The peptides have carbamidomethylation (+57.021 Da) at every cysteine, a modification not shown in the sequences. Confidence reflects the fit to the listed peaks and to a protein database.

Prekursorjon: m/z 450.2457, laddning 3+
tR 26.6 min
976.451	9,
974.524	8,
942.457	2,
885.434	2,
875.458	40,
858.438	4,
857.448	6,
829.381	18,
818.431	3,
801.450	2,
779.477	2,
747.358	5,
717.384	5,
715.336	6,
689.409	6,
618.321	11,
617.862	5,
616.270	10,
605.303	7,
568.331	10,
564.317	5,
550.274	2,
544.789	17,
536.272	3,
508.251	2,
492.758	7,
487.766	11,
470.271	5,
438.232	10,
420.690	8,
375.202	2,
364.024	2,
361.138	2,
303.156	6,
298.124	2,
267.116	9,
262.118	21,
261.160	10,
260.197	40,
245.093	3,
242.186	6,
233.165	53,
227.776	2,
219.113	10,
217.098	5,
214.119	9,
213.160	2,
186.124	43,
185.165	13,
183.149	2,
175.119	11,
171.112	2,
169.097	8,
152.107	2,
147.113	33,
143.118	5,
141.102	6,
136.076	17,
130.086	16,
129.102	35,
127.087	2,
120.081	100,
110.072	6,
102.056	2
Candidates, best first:
1. LFNVGTGREDLK | near certain
Modified residues: none | Monoisotopic mass: 1347.7147 Da | Precursor mass error: +0.4 ppm | Explained intensity: 67% | Bond coverage: 8 of 11 | Precursor neutral mass: 1347.715 Da
Assigned peaks: 147.113 [y1] | 260.197 [y2] | 717.384 [y6] | 818.431 [y7] | 875.458 [y8] | 438.232 [y8++] | 487.766 [y9++] | 544.789 [y10++] | 618.321 [y11++] | 261.160 [b2] | 375.202 [b3] | 129.102 [y1-H2O] | 130.086 [y1-NH3] | 242.186 [y2-H2O] | 857.448 [y8-H2O] | 858.438 [y8-NH3] | 233.165 [a2] | 186.124 [int NV-CO] | 214.119 [int NV] | 262.118 [int FN] | 102.056 [imm E] | 120.081 [imm F]

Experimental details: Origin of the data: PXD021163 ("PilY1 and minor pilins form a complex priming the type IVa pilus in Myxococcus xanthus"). The sample is from Myxococcus xanthus DK 1622. Sample conditions: strain: DK1622 derivative. Proteins were proteolysed with trypsin. Tandem mass spectra were obtained on Q Exactive.